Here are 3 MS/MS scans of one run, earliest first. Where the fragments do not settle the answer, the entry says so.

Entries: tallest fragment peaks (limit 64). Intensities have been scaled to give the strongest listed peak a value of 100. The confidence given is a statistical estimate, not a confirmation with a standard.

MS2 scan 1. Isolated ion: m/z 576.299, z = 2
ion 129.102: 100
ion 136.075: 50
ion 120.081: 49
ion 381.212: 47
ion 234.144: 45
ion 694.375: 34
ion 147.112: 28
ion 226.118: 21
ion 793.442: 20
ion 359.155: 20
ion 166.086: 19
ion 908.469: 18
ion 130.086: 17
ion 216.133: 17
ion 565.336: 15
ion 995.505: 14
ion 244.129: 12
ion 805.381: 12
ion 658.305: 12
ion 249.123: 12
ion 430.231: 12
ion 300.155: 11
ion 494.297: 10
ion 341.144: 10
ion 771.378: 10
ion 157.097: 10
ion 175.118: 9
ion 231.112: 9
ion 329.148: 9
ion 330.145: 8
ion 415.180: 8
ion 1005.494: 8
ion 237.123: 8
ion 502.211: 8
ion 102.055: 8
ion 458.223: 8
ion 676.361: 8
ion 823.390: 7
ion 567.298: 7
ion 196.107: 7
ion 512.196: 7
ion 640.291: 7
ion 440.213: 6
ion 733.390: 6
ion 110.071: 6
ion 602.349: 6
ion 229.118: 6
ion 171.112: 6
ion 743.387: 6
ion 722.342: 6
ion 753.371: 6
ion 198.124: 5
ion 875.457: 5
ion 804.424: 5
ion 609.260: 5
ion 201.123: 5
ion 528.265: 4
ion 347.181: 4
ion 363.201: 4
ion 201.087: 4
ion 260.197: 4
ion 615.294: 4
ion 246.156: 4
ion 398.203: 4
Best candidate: (fo)-KSDVEAIFSK
Assignment confidence: fairly confident, 90%
Fragment matches:
ion 129.102: 100 "a1"
ion 136.075: 50 "unassigned"
ion 120.081: 49 "immonium F"
ion 381.212: 47 "y3"
ion 234.144: 45 "y2"
ion 694.375: 34 "y6"
ion 147.112: 28 "y1"
ion 226.118: 21 "b2-18"
ion 793.442: 20 "y7"
ion 359.155: 20 "b3"
ion 166.086: 19 "unassigned"
ion 908.469: 18 "y8"
ion 130.086: 17 "y1-17"
ion 216.133: 17 "a2"
ion 565.336: 15 "y5"
ion 995.505: 14 "y9"
ion 244.129: 12 "b2"
ion 805.381: 12 "unassigned"
ion 658.305: 12 "b6"
ion 249.123: 12 "unassigned"
ion 430.231: 12 "a4"
ion 300.155: 11 "internal VEA"
ion 494.297: 10 "y4"
ion 341.144: 10 "b3-18"
ion 771.378: 10 "unassigned"
ion 157.097: 10 "b1"
ion 175.118: 9 "unassigned"
ion 231.112: 9 "unassigned"
ion 329.148: 9 "unassigned"
ion 330.145: 8 "unassigned"
ion 415.180: 8 "internal DVEA"
ion 1005.494: 8 "b9"
ion 237.123: 8 "unassigned"
ion 502.211: 8 "unassigned"
ion 102.055: 8 "immonium E"
ion 458.223: 8 "b4"
ion 676.361: 8 "y6-18"
ion 823.390: 7 "unassigned"
ion 567.298: 7 "prec-18^2"
ion 196.107: 7 "unassigned"
ion 512.196: 7 "unassigned"
ion 640.291: 7 "b6-18"
ion 440.213: 6 "b4-18"
ion 733.390: 6 "unassigned"
ion 110.071: 6 "unassigned"
ion 602.349: 6 "unassigned"
ion 229.118: 6 "internal VE"
ion 171.112: 6 "unassigned"
ion 743.387: 6 "unassigned"
ion 722.342: 6 "unassigned"
ion 753.371: 6 "b7-18"
ion 198.124: 5 "unassigned"
ion 875.457: 5 "unassigned"
ion 804.424: 5 "unassigned"
ion 609.260: 5 "unassigned"
ion 201.123: 5 "internal VE-28"
ion 528.265: 4 "unassigned"
ion 347.181: 4 "unassigned"
ion 363.201: 4 "y3-18"
ion 201.087: 4 "internal EA"
ion 260.197: 4 "unassigned"
ion 615.294: 4 "unassigned"
ion 246.156: 4 "unassigned"
ion 398.203: 4 "unassigned"

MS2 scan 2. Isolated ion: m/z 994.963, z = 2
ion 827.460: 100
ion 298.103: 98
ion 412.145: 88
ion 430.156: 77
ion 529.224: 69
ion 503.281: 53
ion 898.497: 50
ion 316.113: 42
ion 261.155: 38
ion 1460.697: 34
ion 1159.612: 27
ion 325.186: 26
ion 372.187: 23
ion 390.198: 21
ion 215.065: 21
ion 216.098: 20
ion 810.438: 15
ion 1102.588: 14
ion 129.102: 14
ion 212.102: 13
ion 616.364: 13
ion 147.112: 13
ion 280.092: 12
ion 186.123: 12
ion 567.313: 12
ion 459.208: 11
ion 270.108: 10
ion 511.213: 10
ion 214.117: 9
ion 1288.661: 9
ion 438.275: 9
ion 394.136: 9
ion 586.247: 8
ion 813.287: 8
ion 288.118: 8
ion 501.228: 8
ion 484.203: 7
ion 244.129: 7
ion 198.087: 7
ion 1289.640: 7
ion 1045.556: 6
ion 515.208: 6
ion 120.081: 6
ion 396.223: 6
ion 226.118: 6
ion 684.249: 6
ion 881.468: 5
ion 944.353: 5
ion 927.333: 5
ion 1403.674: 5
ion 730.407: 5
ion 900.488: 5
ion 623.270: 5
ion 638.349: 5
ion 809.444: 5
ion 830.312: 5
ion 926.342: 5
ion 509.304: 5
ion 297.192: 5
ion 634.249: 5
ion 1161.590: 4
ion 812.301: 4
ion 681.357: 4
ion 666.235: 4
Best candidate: (fo)-DATNVGDEGGFAPNILENK
Assignment confidence: fairly confident, 90%
Fragment matches:
ion 827.460: 100 "y7"
ion 298.103: 98 "b3-18"
ion 412.145: 88 "b4-18"
ion 430.156: 77 "b4"
ion 529.224: 69 "b5"
ion 503.281: 53 "y4"
ion 898.497: 50 "y8"
ion 316.113: 42 "b3"
ion 261.155: 38 "y2"
ion 1460.697: 34 "y14"
ion 1159.612: 27 "y11"
ion 325.186: 26 "internal PNI"
ion 372.187: 23 "y3-18"
ion 390.198: 21 "y3"
ion 215.065: 21 "b2"
ion 216.098: 20 "internal TN"
ion 810.438: 15 "y7-17"
ion 1102.588: 14 "y10"
ion 129.102: 14 "y1-18"
ion 212.102: 13 "internal PN"
ion 616.364: 13 "y5"
ion 147.112: 13 "y1"
ion 280.092: 12 "unassigned"
ion 186.123: 12 "internal NV-28"
ion 567.313: 12 "internal PNILE"
ion 459.208: 11 "unassigned"
ion 270.108: 10 "unassigned"
ion 511.213: 10 "b5-18"
ion 214.117: 9 "internal NV"
ion 1288.661: 9 "y12"
ion 438.275: 9 "unassigned"
ion 394.136: 9 "unassigned"
ion 586.247: 8 "b6"
ion 813.287: 8 "b8-17"
ion 288.118: 8 "a3"
ion 501.228: 8 "a5"
ion 484.203: 7 "unassigned"
ion 244.129: 7 "y2-17"
ion 198.087: 7 "internal TN-18"
ion 1289.640: 7 "unassigned"
ion 1045.556: 6 "y9"
ion 515.208: 6 "unassigned"
ion 120.081: 6 "immonium F"
ion 396.223: 6 "internal APNI"
ion 226.118: 6 "unassigned"
ion 684.249: 6 "b7-17"
ion 881.468: 5 "y8-17"
ion 944.353: 5 "b10"
ion 927.333: 5 "b10-17"
ion 1403.674: 5 "y13"
ion 730.407: 5 "y6"
ion 900.488: 5 "unassigned"
ion 623.270: 5 "unassigned"
ion 638.349: 5 "unassigned"
ion 809.444: 5 "y7-18"
ion 830.312: 5 "b8"
ion 926.342: 5 "b10-18"
ion 509.304: 5 "unassigned"
ion 297.192: 5 "unassigned"
ion 634.249: 5 "unassigned"
ion 1161.590: 4 "unassigned"
ion 812.301: 4 "b8-18"
ion 681.357: 4 "internal PNILEN"
ion 666.235: 4 "unassigned"

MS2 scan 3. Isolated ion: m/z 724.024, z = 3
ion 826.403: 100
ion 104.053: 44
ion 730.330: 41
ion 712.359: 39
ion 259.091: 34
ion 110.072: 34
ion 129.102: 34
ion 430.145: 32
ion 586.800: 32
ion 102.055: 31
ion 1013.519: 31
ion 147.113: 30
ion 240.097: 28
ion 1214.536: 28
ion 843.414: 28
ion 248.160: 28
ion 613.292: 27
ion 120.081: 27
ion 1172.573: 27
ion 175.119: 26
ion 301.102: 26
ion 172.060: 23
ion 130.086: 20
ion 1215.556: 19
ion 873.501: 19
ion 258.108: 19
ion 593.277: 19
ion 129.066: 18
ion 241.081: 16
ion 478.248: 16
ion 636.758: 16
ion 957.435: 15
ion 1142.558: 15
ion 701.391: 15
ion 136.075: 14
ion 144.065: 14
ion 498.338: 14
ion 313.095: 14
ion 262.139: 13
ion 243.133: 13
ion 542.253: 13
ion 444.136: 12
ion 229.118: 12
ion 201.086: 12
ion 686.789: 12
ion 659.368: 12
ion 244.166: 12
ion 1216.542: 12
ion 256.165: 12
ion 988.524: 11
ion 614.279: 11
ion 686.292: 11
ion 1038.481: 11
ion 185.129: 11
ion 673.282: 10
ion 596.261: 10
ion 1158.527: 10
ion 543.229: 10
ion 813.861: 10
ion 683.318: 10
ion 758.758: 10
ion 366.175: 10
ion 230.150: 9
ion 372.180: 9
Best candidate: (fo)-ERVEAVNMAEGIIHDTETK
Assignment confidence: leaning, 80%
Fragment matches:
ion 826.403: 100 "b7"
ion 104.053: 44 "immonium M"
ion 730.330: 41 "y6"
ion 712.359: 39 "b6"
ion 259.091: 34 "unassigned"
ion 110.072: 34 "immonium H"
ion 129.102: 34 "y1-18"
ion 430.145: 32 "unassigned"
ion 586.800: 32 "unassigned"
ion 102.055: 31 "immonium E"
ion 1013.519: 31 "y9"
ion 147.113: 30 "y1"
ion 240.097: 28 "internal AEG-18"
ion 1214.536: 28 "b11"
ion 843.414: 28 "y7"
ion 248.160: 28 "y2"
ion 613.292: 27 "b5"
ion 120.081: 27 "unassigned"
ion 1172.573: 27 "unassigned"
ion 175.119: 26 "unassigned"
ion 301.102: 26 "unassigned"
ion 172.060: 23 "unassigned"
ion 130.086: 20 "y1-17"
ion 1215.556: 19 "unassigned"
ion 873.501: 19 "unassigned"
ion 258.108: 19 "internal AEG"
ion 593.277: 19 "y5"
ion 129.066: 18 "unassigned"
ion 241.081: 16 "unassigned"
ion 478.248: 16 "y4"
ion 636.758: 16 "unassigned"
ion 957.435: 15 "b8"
ion 1142.558: 15 "y10"
ion 701.391: 15 "unassigned"
ion 136.075: 14 "unassigned"
ion 144.065: 14 "unassigned"
ion 498.338: 14 "unassigned"
ion 313.095: 14 "unassigned"
ion 262.139: 13 "unassigned"
ion 243.133: 13 "unassigned"
ion 542.253: 13 "b4"
ion 444.136: 12 "unassigned"
ion 229.118: 12 "internal VE"
ion 201.086: 12 "internal EA"
ion 686.789: 12 "unassigned"
ion 659.368: 12 "unassigned"
ion 244.166: 12 "unassigned"
ion 1216.542: 12 "unassigned"
ion 256.165: 12 "unassigned"
ion 988.524: 11 "unassigned"
ion 614.279: 11 "unassigned"
ion 686.292: 11 "unassigned"
ion 1038.481: 11 "unassigned"
ion 185.129: 11 "unassigned"
ion 673.282: 10 "unassigned"
ion 596.261: 10 "b5-17"
ion 1158.527: 10 "unassigned"
ion 543.229: 10 "unassigned"
ion 813.861: 10 "unassigned"
ion 683.318: 10 "unassigned"
ion 758.758: 10 "unassigned"
ion 366.175: 10 "internal IHD"
ion 230.150: 9 "y2-18"
ion 372.180: 9 "unassigned"

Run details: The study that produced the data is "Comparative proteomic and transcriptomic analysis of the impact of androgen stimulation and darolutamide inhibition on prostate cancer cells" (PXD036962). Biological source: Homo sapiens. The sample: strain: VCaP; material: prostate cancer cell line. The proteins underwent trypsin digestion. The spectra come from Q Exactive Plus, and fragmentation was by HCD.